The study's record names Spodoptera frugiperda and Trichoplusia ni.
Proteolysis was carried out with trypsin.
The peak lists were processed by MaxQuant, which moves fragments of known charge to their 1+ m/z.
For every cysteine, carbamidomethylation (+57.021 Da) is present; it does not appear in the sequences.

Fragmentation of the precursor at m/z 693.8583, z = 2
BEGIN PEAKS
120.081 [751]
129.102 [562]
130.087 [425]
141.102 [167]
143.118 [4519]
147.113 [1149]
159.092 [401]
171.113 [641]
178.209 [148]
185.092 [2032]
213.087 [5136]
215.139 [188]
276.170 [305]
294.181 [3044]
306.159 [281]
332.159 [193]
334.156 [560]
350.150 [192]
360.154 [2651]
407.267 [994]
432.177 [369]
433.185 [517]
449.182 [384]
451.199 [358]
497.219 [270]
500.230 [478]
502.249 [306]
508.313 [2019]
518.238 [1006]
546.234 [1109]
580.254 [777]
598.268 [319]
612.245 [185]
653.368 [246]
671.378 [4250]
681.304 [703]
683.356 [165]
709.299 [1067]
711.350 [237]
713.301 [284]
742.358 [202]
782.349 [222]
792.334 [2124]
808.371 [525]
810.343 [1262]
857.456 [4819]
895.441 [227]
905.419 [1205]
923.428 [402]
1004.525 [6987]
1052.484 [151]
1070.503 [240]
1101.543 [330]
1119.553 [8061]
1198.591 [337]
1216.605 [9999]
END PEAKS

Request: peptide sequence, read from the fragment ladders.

The precursor at m/z 693.8583, charge 2+, has a neutral mass of 1385.702 Da.

With water plus a proton (19.018) as the starting point, the y ladder from the C-terminus reads:
y1 147.113: +128.095 = K
y2 294.181: +147.068 = F
y3 407.267: +113.086 = L/I
y4 508.313: +101.046 = T
y5 671.378: +163.065 = Y
y6 857.456: +186.078 = W
y7 1004.525: +147.069 = F
y8 1119.553: +115.028 = D
y9 1216.605: +97.052 = P
Last y -> MH+ (whole peptide): 170.10 = maybe A + V, or G + L/I; order not shown

So far the sequence reads {170.10}PDFWYTLFK, with masses in place of the unread parts. Each L may be isoleucine.

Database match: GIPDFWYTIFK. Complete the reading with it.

GI accounts for the 170.10 gap (calc. 170.106).
Whole peptide: calculated 1385.702 Da, measured 1385.702.

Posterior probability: 99%
Ions assigned: 120.081 immonium F, 129.102 y1-H2O+, 130.087 y1-NH3+, 143.118 a2+, 147.113 y1+, 159.092 immonium W, 171.113 b2+, 185.092 internal PD-CO, 213.087 internal PD, 215.139 internal TI, 276.170 y2-H2O+, 294.181 y2+, 306.159 internal FW-CO, 334.156 internal FW, 350.150 internal WY, 360.154 internal PDF, 407.267 y3+, 433.185 internal WYT-H2O, 449.182 internal DFW, 451.199 internal WYT, 497.219 internal FWY, 508.313 y4+, 546.234 internal PDFW, 598.268 internal FWYT, 612.245 internal DFWY, 653.368 y5-H2O+, 671.378 y5+, 709.299 internal PDFWY, 810.343 internal PDFWYT, 857.456 y6+, 1004.525 y7+, 1101.543 y8-H2O+, 1119.553 y8+, 1198.591 y9-H2O+, 1216.605 y9+